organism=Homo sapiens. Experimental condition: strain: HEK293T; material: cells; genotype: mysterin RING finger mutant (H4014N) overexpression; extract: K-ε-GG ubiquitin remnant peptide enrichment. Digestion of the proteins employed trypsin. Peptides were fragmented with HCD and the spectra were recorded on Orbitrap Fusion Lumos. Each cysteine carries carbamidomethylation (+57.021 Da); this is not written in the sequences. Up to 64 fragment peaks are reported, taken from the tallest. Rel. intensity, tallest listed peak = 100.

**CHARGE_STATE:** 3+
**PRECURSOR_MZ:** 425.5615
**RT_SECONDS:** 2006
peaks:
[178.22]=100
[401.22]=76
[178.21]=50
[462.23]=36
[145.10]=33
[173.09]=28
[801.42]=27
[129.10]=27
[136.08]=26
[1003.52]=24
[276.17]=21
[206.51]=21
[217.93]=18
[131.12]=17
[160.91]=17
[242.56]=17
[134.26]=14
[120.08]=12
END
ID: TAVTTPK[GG]GETR
Probability: 0.99
Modifications: a diglycine remnant of ubiquitin on K7
Molecular formula: C52H91N17O20
Mass error: +0.0 ppm
Backbone bonds with an ion: 4 of 10
Protein: Active breakpoint cluster region-related protein (ABR, Q12979)
Protein positions: 290-300
Observed mass: 1273.663 Da
Order taken from the database: T1-A2, V3-T5, P6-K7, G8-E9, T10-R11
Labelled peaks: a(2) (145.10) | b(2) (173.09) | y(2) (276.17) | y(6)++ (401.22) | y(4) (462.23) | y(6) (801.42)